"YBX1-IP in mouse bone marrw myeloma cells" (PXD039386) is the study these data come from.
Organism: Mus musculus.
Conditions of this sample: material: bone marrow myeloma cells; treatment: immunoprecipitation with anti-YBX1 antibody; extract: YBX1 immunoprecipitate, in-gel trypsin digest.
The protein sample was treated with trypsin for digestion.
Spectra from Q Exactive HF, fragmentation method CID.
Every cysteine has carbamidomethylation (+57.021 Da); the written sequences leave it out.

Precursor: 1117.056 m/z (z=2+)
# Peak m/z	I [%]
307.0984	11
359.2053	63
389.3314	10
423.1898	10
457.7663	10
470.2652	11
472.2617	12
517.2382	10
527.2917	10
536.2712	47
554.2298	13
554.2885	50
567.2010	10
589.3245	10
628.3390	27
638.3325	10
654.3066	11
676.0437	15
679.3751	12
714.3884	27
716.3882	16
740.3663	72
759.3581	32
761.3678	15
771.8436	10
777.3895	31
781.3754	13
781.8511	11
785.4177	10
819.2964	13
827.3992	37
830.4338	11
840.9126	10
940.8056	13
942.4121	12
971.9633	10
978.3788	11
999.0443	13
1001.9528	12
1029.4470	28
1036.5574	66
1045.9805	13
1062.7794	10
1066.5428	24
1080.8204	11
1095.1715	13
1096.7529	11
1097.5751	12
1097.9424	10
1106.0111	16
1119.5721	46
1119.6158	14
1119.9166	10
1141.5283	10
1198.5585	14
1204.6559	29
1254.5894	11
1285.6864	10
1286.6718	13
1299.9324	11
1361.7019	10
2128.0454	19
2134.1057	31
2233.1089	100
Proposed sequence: [Gln->pyro-Glu]-QLESLWSDSPAPPGAQAGVPSR
How sure: 90%
Calculated mass: 2232.0811 Da
Matched intensity: 43%
Cleavages seen: 9 of 21
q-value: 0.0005
Source protein: RelA-associated inhibitor (Ppp1r13l, Q5I1X5)
Residues: 45-66
Taxon: Mus musculus
Order not shown by the fragments: Q1-L5, P10-A11, P12-G14, Q16-V19, P20-R22
Labelled peaks: 359.2053 -> y3, 423.1898 -> b4-H2O, 536.2712 -> b5-H2O, 554.2885 -> b5, 714.3884 -> y7, 740.3663 -> b6, 785.4177 -> y8, 827.3992 -> b7, 942.4121 -> b8, 1029.4470 -> b9, 1036.5574 -> y11, 1204.6559 -> y13, 2233.1089 -> precursor